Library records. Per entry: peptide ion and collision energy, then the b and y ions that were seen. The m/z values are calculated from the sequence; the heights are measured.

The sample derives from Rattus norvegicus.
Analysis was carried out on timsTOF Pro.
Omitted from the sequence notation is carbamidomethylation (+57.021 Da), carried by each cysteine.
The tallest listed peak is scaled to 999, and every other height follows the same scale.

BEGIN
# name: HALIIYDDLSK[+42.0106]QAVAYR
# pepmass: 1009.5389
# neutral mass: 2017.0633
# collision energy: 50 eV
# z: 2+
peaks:
(209.103, 999) (b2)
(322.187, 326) (b3)
(338.182, 696) (y2)
(409.219, 696) (y3)
(435.271, 977) (b4)
(508.288, 819) (y4)
(548.355, 449) (b5)
(579.325, 696) (y5)
(707.383, 471) (y6)
(711.419, 292) (b6)
(826.446, 707) (b7)
(877.489, 640) (y7)
(941.473, 786) (b8)
(964.521, 606) (y8)
(1054.557, 326) (b9)
(1077.605, 370) (y9)
(1141.589, 707) (b10)
(1192.632, 831) (y10)
(1307.659, 662) (y11)
(1311.694, 225) (b11)
(1470.722, 932) (y12)
(1583.806, 471) (y13)
(1696.891, 539) (y14)
END

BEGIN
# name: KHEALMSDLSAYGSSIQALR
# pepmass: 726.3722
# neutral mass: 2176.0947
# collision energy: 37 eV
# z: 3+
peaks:
(266.161, 13) (b2)
(288.203, 24) (y2)
(359.240, 78) (y3)
(395.204, 83) (b3)
(456.716, 301) (b8++)
(466.241, 31) (b4)
(487.299, 230) (y4)
(497.769, 99) (y9++)
(513.258, 258) (b9++)
(556.774, 92) (b10++)
(576.804, 38) (y11++)
(579.325, 111) (b5)
(592.292, 179) (b11++)
(600.383, 222) (y5)
(673.824, 141) (b12++)
(687.415, 261) (y6)
(702.335, 141) (b13++)
(710.365, 69) (b6)
(734.376, 64) (y14++)
(745.851, 92) (b14++)
(774.447, 209) (y7)
(789.367, 113) (b15++)
(797.397, 67) (b7)
(799.896, 67) (y15++)
(831.468, 999) (y8)
(845.909, 53) (b16++)
(909.938, 125) (b17++)
(912.424, 312) (b8)
(994.532, 341) (y9)
(1001.999, 80) (b19++)
(1025.508, 110) (b9)
(1065.569, 105) (y10)
(1112.541, 104) (b10)
(1152.601, 83) (y11)
(1183.578, 168) (b11)
(1265.685, 30) (y12)
(1346.641, 52) (b12)
(1467.744, 11) (y14)
END

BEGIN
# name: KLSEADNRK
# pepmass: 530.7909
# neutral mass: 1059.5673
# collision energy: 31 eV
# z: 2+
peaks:
(303.214, 999) (y2)
(329.218, 512) (b3)
(417.257, 679) (y3)
(458.261, 577) (b4)
(532.284, 948) (y4)
(603.321, 768) (y5)
(644.325, 819) (b6)
(732.363, 538) (y6)
(819.396, 563) (y7)
(932.480, 833) (y8)
END